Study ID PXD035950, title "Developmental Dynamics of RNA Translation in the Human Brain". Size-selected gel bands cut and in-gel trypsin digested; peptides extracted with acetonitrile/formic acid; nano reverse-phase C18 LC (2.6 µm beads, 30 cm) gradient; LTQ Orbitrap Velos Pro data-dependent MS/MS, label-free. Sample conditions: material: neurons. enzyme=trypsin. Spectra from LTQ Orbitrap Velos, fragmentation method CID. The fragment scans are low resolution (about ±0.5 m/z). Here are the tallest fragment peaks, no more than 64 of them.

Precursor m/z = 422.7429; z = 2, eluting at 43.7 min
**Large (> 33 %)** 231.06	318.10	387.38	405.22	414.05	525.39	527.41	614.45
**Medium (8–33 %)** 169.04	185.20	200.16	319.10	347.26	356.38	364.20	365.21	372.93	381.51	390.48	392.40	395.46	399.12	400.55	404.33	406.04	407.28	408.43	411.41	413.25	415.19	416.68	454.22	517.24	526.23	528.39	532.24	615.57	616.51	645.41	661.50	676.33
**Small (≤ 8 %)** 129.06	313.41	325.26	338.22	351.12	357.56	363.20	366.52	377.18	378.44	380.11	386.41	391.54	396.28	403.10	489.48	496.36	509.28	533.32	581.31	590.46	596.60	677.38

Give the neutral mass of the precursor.
843.471 Da, from (m/z − 1.00728) × 2.

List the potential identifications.
1) AKLTISPD | almost certain, 99%

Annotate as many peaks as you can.
200.16	b2
231.06	y2
318.10	y3
387.38	y7++
414.05	precursor-H2O++
509.28	b5-H2O
527.41	b5
528.39	b5 iso1
532.24	y5
614.45	b6
615.57	b6 iso1
645.41	y6

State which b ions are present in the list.
b2, b5 and b6.

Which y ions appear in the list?
y2, y3, y5, y6 and y7.

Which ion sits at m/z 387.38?
The signal at m/z 387.38 corresponds to y7++, namely the last 7 residues (KLTISPD), charge 2+.

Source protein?
Peptidyl-prolyl cis-trans isomerase FKBP1A (FKBP1A, P62942), residues 73 to 80 (not unique: other genes encoding it, 1).